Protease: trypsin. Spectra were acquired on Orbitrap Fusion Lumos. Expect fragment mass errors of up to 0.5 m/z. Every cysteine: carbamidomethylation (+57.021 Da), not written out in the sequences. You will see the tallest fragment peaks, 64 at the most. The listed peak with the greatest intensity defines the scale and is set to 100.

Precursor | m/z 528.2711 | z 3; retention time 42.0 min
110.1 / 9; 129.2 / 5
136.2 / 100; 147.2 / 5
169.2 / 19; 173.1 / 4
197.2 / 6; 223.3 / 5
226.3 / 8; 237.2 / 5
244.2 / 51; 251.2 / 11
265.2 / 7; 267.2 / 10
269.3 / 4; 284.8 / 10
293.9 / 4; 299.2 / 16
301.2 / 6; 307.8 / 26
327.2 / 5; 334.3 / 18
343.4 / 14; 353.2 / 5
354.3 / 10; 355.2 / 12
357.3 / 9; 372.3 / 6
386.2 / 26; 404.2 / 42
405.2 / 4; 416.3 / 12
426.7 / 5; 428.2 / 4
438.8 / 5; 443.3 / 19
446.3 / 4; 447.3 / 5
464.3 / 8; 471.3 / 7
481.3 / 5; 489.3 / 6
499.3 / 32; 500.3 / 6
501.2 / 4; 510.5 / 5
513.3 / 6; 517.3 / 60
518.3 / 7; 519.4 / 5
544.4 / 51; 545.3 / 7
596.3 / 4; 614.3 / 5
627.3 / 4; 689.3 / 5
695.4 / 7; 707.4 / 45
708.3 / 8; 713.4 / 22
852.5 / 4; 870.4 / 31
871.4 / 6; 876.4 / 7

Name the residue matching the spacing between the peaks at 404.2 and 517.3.
The residue mass of leucine or isoleucine (L/I) is 113.1, which matches the gap of 113.1.

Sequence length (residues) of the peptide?
13 residues.

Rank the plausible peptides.
EHHIPVYYTAQPK [0.99]

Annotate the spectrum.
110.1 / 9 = imm. H; 129.2 / 5 = none
136.2 / 100 = imm. Y; 147.2 / 5 = y1
169.2 / 19 = none; 173.1 / 4 = none
197.2 / 6 = none; 223.3 / 5 = none
226.3 / 8 = none; 237.2 / 5 = none
244.2 / 51 = y2; 251.2 / 11 = none
265.2 / 7 = none; 267.2 / 10 = b2
269.3 / 4 = none; 284.8 / 10 = none
293.9 / 4 = none; 299.2 / 16 = none
301.2 / 6 = none; 307.8 / 26 = b5++
327.2 / 5 = none; 334.3 / 18 = none
343.4 / 14 = none; 353.2 / 5 = none
354.3 / 10 = y6++ or y3-H2O; 355.2 / 12 = y3-NH3
357.3 / 9 = b6++; 372.3 / 6 = y3
386.2 / 26 = b3-H2O; 404.2 / 42 = b3
405.2 / 4 = b3 isotope; 416.3 / 12 = none
426.7 / 5 = none; 428.2 / 4 = none
438.8 / 5 = b7++; 443.3 / 19 = y4
446.3 / 4 = none; 447.3 / 5 = none
464.3 / 8 = none; 471.3 / 7 = none
481.3 / 5 = none; 489.3 / 6 = a4
499.3 / 32 = b4-H2O; 500.3 / 6 = b4-H2O isotope
501.2 / 4 = none; 510.5 / 5 = none
513.3 / 6 = none; 517.3 / 60 = b4
518.3 / 7 = b4 isotope; 519.4 / 5 = none
544.4 / 51 = y5; 545.3 / 7 = y5 isotope
596.3 / 4 = b5-H2O; 614.3 / 5 = b5
627.3 / 4 = none; 689.3 / 5 = none
695.4 / 7 = b6-H2O; 707.4 / 45 = y6
708.3 / 8 = y6 isotope; 713.4 / 22 = b6
852.5 / 4 = y7-H2O; 870.4 / 31 = y7
871.4 / 6 = y7 isotope; 876.4 / 7 = b7

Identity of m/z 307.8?
m/z 307.8 is due to b5++, that is, the first 5 residues (EHHIP), charge 2+.

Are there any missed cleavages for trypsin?
No missed sites.